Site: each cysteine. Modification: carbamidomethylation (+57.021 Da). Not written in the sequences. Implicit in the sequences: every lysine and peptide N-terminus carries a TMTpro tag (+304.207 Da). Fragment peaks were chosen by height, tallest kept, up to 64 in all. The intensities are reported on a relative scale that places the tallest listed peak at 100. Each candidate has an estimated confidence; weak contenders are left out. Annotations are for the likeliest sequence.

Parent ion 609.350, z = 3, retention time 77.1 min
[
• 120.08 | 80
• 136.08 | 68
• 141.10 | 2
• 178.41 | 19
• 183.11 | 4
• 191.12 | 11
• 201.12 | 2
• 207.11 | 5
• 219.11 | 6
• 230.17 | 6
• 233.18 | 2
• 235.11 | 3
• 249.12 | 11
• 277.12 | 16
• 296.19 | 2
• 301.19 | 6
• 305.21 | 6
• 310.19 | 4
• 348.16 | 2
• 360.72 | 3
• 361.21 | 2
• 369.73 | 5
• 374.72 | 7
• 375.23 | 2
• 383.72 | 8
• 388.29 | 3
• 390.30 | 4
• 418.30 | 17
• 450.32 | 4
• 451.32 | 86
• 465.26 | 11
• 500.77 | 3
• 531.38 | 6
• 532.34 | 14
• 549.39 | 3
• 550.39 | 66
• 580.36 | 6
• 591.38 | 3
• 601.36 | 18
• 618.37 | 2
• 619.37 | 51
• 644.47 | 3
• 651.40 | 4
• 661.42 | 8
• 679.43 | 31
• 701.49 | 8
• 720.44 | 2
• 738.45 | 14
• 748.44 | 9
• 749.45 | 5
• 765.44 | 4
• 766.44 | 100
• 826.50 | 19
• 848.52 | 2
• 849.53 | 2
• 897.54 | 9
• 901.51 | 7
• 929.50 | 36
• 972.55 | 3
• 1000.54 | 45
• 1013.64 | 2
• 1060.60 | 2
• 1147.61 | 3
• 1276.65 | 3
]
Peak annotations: [(451.32, "y1"), (550.39, "y2"), (679.43, "y3"), (826.50, "y4"), (897.54, "y5"), (1060.60, "y6"), (418.30, "b1"), (532.34, "b2"), (619.37, "b3"), (766.44, "b4"), (929.50, "b5"), (1000.54, "b6"), (1147.61, "b7"), (1276.65, "b8"), (661.42, "y3-H2O"), (601.36, "b3-H2O"), (748.44, "b4-H2O"), (390.30, "a1"), (591.38, "a3"), (738.45, "a4"), (901.51, "a5"), (972.55, "a6"), (191.12, "int(AF-CO)"), (207.11, "int(SF-CO)"), (219.11, "int(AF)"), (235.11, "int(SF)"), (249.12, "int(FE-CO)"), (277.12, "int(FE)"), (348.16, "int(AFE)"), (120.08, "immonium F"), (136.08, "immonium Y"), (305.21, "tag ion")]
Candidates:
#1 INSFYAFEVK | firm, 99%
Theoretical neutral mass: 1825.0271 Da | Share of listed intensity explained: 84% | Backbone bonds with an ion: 9 of 9 | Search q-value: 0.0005 | Species: Homo sapiens | Precursor neutral mass: 1825.028 Da | Residues the ladder does not order: none

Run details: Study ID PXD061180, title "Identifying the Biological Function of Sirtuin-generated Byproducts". The sample was sourced from Homo sapiens. Recorded for this sample: strain: HCT116; material: cell lysate; extract: soluble fraction after 48-58 °C heat gradient; multiplexed treatments: water control, O-acetyl-ADP-ribose, ADP-ribose, nicotinamide, NAD, AMP (1 mM each). Digestion of the proteins employed trypsin. Instrument: Orbitrap Fusion Lumos; fragmentation: HCD.